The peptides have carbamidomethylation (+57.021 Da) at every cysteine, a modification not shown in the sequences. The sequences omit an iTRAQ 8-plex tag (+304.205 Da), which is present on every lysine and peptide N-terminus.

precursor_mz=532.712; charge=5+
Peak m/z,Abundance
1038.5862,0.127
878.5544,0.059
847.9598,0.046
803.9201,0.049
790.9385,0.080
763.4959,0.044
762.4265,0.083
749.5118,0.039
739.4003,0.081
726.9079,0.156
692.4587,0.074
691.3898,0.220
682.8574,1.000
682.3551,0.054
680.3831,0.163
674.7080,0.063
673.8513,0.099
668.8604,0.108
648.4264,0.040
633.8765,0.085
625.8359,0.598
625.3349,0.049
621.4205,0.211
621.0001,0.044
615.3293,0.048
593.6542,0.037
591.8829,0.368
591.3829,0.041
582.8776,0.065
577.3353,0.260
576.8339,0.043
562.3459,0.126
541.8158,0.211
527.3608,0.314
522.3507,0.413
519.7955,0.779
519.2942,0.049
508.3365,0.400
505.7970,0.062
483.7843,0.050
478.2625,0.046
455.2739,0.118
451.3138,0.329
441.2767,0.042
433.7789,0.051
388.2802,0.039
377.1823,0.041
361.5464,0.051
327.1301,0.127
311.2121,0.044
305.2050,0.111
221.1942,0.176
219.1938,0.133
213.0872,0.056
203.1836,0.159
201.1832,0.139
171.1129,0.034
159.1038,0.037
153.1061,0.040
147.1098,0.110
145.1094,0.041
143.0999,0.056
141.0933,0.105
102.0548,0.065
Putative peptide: VRYSVEPDNIEKVAK
Match probability: 0.99
Alternatives: none close
Mods: only the fixed ones
Elemental formula: C98[13C]21H199N30[15N]3O34
Matched intensity: 58%
Cleavages seen: 9 of 14
Measured neutral mass: 2658.524 Da
Fragment matches:
mz,ion
102.0548,immonium E
171.1129,internal-VA
213.0872,internal-PD
311.2121,y3^2+
327.1301,internal-PDN
451.3138,y1
455.2739,b5^2+
519.7955,b6^2+
522.3507,y2
527.3608,y4^2+
562.3459,internal-EK
582.8776,y5-H2O^2+
591.8829,y5^2+
621.4205,y3
625.8359,b8^2+
648.4264,y6^2+
673.8513,b9-H2O^2+
680.3831,b12^3+
682.8574,b9^2+
739.4003,b10^2+
803.9201,b11^2+
1038.5862,b6

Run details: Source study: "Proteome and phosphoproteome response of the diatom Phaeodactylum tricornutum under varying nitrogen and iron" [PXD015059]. Organism: Phaeodactylum tricornutum. Experimental condition: material: cells; fraction: fraction 3. MS instrument: LTQ Orbitrap Velos.